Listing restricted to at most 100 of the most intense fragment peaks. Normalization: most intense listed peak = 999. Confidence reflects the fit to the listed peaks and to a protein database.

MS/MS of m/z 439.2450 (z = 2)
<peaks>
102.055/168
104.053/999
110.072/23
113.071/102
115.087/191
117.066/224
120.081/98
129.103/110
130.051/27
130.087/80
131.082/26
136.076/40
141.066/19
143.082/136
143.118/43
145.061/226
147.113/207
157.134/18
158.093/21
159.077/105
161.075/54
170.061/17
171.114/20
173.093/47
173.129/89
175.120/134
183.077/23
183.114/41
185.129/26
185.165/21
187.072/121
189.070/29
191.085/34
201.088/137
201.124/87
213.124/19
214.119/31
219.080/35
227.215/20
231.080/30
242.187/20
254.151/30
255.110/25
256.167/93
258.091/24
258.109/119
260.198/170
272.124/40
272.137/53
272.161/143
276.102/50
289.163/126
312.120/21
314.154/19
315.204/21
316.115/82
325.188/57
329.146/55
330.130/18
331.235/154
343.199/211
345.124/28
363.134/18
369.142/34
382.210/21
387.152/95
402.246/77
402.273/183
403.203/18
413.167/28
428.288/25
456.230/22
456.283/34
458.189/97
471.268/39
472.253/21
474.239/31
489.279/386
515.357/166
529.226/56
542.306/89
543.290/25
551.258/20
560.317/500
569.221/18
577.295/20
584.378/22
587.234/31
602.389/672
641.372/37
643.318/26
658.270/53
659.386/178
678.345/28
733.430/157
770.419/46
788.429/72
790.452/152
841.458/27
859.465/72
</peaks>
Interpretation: SGMSLAALK, probability 99%
Theoretical neutral mass: 876.4739 Da
Precursor mass error: +1.8 ppm
Precursor neutral mass: 876.475 Da
Explained peaks: 104.053 M immonium; 602.389 y(6); 145.061 b(2); 117.066 a(2); 343.199 int. SLAA; 147.113 y(1); 402.273 y(4); 260.198 y(2); 515.357 y(5); 733.430 y(7); 331.235 y(3); 790.452 y(8); 272.161 int. SLA; 129.103 y(1)-H2O; 256.167 int. LAA; 130.087 y(1)-NH3; 276.102 b(3); 254.151 int. SLA-H2O; 345.124 b(4)-H2O; 258.091 b(3)-H2O; 584.378 y(6)-H2O; 242.187 y(2)-H2O; 403.203 int. MSLA; 363.134 b(4)

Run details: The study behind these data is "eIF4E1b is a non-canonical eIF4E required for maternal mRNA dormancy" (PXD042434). The biological source of the sample is Danio rerio. Anti-GFP agarose immunoprecipitation from oocyte or embryo lysates, on-bead tryptic digestion; nanoLC (PepMap C18, 120 min gradient) on Orbitrap Exploris 480 or Orbitrap Eclipse with FAIMS, data-dependent acquisition. Proteins were cut into peptides with trypsin. Fragmentation technique: HCD.